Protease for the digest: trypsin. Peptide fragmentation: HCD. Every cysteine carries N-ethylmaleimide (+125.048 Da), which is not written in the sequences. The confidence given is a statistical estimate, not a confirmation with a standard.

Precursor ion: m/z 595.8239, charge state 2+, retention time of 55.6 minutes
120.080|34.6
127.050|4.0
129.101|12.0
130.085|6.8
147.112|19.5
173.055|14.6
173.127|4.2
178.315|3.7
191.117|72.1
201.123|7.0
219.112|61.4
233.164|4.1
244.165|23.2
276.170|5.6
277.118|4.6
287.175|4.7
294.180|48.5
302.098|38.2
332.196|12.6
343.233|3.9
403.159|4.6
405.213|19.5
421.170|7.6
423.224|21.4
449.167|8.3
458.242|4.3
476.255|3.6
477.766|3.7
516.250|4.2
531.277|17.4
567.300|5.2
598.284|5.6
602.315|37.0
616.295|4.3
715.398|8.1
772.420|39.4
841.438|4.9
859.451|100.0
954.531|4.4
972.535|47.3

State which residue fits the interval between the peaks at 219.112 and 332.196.
A gap of 113.084 fits leucine or isoleucine (L/I), residue mass 113.084.

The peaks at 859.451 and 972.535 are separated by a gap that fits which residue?
The peaks are 113.084 apart, matching leucine or isoleucine (L/I) with residue mass 113.084.

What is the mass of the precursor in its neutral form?
1189.633 Da [(m/z − 1.00728) × 2].

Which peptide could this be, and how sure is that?
AFLSGIAGTEPK
Conf.: 0.99
Not ruled out: none close

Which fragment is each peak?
[(859.451, "y9"), (191.117, "a2"), (219.112, "b2"), (972.535, "y10"), (772.420, "y8"), (602.315, "y6"), (120.080, "imm. F"), (244.165, "y2"), (147.112, "y1"), (405.213, "FLSG internal"), (531.277, "y5"), (332.196, "b3"), (129.101, "y1-H2O"), (715.398, "y7"), (201.123, "LS internal"), (130.085, "y1-NH3"), (841.438, "y9-H2O"), (954.531, "y10-H2O"), (458.242, "b5-H2O"), (173.127, "LS-CO internal"), (477.766, "y10-H2O 2+"), (476.255, "b5")]

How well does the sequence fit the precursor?
Compared with the calculated m/z (595.8244), the error amounts to -0.9 ppm.

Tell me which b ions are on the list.
b2, b3 and b5.